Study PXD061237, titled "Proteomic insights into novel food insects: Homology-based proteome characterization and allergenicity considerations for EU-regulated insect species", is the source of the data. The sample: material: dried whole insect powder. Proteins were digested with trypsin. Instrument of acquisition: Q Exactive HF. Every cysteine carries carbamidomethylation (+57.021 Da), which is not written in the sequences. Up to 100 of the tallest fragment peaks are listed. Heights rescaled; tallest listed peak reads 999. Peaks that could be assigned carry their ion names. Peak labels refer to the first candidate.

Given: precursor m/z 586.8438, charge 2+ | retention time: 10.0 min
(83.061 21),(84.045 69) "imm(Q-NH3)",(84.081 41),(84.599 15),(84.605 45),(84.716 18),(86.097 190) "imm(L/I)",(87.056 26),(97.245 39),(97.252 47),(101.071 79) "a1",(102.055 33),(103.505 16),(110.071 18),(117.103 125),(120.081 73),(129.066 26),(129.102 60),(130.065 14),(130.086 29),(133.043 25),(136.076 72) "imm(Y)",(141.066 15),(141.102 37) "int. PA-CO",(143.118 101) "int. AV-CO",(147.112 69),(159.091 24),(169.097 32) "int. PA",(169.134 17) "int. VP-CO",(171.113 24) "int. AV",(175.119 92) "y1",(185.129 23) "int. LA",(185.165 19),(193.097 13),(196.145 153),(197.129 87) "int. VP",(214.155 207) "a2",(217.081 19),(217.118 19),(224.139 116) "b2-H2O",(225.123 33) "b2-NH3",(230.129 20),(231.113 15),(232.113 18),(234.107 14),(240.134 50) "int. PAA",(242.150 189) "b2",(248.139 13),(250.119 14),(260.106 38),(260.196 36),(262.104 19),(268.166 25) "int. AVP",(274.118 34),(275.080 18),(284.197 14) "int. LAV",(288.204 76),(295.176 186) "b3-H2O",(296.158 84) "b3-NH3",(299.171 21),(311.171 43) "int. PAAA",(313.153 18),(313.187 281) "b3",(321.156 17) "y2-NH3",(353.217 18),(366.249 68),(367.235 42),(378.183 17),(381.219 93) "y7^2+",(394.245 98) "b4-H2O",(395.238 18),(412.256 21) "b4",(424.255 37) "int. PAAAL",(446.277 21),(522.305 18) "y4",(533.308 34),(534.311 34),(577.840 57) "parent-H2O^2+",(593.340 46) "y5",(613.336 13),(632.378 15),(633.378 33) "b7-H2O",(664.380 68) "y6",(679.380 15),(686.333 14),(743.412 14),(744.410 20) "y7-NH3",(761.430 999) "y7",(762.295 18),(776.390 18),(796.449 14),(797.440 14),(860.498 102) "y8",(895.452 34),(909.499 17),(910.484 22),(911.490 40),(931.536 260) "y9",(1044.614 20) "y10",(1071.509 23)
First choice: QLAVPAAALYR, probability 0.99
Modified residues: none | Chemical formula: C54H89N15O14 | Calculated mass: 1171.6713 Da | Share of listed intensity explained: 68% | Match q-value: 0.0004 | From protein: Greglin (A0A1B1MRN4) | Location: 34-44 | Neutral mass: 1171.673 Da | Residues whose order the peaks leave open: A8-Y10